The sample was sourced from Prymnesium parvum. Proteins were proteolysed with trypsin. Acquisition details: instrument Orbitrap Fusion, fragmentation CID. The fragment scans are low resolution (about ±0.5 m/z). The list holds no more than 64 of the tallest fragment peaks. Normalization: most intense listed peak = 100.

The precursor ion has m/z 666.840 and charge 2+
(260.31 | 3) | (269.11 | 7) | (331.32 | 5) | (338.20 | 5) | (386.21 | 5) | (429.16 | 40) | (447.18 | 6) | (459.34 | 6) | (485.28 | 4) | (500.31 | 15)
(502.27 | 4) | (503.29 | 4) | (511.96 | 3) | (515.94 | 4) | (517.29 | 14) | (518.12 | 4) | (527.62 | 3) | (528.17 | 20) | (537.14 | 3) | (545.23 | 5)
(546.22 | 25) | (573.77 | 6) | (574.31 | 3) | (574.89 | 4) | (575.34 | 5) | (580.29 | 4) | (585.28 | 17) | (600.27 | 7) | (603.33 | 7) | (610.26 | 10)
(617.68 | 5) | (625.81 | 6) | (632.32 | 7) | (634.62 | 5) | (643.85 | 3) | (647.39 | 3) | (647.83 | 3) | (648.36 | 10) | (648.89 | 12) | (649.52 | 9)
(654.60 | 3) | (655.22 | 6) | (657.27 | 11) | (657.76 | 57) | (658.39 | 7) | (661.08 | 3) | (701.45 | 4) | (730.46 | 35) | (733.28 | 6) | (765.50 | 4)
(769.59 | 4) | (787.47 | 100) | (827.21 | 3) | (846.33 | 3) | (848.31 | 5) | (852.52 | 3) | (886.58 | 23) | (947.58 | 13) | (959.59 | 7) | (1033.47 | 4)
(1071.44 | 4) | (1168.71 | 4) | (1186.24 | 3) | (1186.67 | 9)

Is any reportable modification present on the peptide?
Yes, it bears oxidation on M4.

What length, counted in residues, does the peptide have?
It has 14 residues.

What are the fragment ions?
y2 = 260.31; y3 = 331.32; b4-H2O = 429.16; b4 = 447.18; y5 = 459.34; y11²⁺ = 517.29; b5-H2O = 528.17; b5 or y6 = 546.22; a6 = 575.34; b6-H2O = 585.28; b6 = 603.33; precursor-H2O²⁺ = 657.76; y8 = 730.46; y9 = 787.47; y10 = 886.58; b13-H2O = 1168.71; b13 = 1186.67

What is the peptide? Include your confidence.
1) EGIM[Oxidation]VGPSSGAAIK (near certain)

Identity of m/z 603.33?
m/z 603.33: b6, the first 6 residues (EGIMVG), charge 1+.

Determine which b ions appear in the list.
b4, b6 and b13.

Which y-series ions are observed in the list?
y2, y3, y5, y8, y9, y10 and y11.